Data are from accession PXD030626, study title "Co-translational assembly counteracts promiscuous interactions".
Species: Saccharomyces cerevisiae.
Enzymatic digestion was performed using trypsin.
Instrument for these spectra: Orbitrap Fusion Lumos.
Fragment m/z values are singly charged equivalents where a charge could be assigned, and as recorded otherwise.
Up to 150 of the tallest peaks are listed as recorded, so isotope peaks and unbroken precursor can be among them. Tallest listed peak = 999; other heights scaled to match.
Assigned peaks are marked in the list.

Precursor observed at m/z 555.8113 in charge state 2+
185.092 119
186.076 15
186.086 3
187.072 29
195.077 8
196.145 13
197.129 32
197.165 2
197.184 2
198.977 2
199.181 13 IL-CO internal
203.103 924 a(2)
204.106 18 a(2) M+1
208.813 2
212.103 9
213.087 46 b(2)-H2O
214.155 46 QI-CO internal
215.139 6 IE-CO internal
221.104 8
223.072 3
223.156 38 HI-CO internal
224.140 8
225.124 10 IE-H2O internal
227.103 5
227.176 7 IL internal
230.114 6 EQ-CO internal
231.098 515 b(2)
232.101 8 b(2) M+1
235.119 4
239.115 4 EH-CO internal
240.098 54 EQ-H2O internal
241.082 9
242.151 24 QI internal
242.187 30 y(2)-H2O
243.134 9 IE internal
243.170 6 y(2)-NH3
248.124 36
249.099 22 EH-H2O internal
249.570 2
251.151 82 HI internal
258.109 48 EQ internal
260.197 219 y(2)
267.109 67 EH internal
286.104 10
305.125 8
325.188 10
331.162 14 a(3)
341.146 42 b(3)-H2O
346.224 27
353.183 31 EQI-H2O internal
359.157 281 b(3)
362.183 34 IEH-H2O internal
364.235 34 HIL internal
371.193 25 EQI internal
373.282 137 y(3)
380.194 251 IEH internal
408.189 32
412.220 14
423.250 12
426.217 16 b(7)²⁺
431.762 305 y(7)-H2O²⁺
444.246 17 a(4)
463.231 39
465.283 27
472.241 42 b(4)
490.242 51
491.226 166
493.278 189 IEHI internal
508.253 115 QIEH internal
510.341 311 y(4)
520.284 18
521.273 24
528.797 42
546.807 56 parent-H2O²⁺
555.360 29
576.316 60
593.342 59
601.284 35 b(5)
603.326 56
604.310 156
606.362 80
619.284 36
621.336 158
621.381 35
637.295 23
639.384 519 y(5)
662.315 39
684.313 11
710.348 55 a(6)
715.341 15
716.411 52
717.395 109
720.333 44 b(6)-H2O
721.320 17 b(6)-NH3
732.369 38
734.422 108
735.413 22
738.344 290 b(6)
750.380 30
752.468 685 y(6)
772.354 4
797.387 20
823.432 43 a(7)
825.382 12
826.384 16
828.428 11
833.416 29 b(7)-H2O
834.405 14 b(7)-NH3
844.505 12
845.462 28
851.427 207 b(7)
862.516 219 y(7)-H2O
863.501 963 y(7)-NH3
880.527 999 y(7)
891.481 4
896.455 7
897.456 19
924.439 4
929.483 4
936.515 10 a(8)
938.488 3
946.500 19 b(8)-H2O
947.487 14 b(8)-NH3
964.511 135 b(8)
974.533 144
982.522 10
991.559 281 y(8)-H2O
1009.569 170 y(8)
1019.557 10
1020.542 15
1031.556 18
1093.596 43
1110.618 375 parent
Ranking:
  TEQIEHILK - 99%
Modified residues: none
Precursor mass error: -0.0 ppm
Matched intensity: 80%
Backbone bonds with an ion: 8 of 8
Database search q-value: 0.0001
Protein: Acetyl-CoA carboxylase (ACC1, Q00955)
Residues: 1041-1049
Protein's organism: Saccharomyces cerevisiae
Measured neutral mass: 1109.608 Da
Order not shown by the fragments: none